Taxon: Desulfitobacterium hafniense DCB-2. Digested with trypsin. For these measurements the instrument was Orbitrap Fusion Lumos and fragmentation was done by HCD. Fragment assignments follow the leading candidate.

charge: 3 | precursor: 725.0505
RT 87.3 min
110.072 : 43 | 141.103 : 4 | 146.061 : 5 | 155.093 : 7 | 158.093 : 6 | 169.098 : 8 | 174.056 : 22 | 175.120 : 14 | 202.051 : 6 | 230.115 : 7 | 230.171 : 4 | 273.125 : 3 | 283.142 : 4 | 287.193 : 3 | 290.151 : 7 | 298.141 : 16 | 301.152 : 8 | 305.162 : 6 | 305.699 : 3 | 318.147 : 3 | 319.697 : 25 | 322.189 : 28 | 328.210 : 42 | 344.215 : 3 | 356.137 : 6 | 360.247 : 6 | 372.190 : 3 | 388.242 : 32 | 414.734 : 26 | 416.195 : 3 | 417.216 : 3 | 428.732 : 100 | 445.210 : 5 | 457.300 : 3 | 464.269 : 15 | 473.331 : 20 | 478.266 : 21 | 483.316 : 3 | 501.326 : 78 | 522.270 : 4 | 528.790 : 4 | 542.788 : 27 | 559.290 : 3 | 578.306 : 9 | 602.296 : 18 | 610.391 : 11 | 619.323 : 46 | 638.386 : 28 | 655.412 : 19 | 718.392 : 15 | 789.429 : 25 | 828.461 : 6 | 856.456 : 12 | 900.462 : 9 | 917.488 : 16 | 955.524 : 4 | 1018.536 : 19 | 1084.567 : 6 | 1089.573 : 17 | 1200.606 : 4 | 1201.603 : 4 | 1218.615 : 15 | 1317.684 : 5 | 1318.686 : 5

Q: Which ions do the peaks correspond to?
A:
y1: 175.120
y2: 322.189
y4: 522.270
y5: 619.323
y6: 718.392
y7: 789.429
y8: 917.488
y9: 1018.536
y10: 1089.573
y11: 1218.615
y12: 1317.684
b1: 287.193
b2: 388.242
b3: 501.326
b4: 638.386
b4++: 319.697
b5: 856.456
b5++: 428.732
b6: 955.524
b6++: 478.266
b7: 1084.567
b7++: 542.788
b8++: 578.306
y1-NH3: 158.093
y2-NH3: 305.162
y5-NH3: 602.296
y8-NH3: 900.462
y11-H2O: 1200.606
b3-H2O: 483.316
a2: 360.247
a3: 473.331
a4: 610.391
a5: 828.461
int(PA-CO): 141.103
int(PA): 169.098
int(TQ): 230.115
int(ATQ-H2O): 283.142
int(W[Dioxidation]V-CO): 290.151
int(PAE): 298.141
int(ATQ): 301.152
int(W[Dioxidation]V): 318.147
int(HW[Dioxidation]): 356.137
int(ATQA): 372.190
int(PAEF): 445.210
H immonium: 110.072
tag ion: 230.171
y11-H2O isotope: 1201.603
y12 isotope: 1318.686

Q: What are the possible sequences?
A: [TMT6plex]-GTIHW[Dioxidation]VEATQAVPAEFR, strong

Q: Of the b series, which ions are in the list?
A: b1, b2, b3, b4, b5, b6, b7 and b8.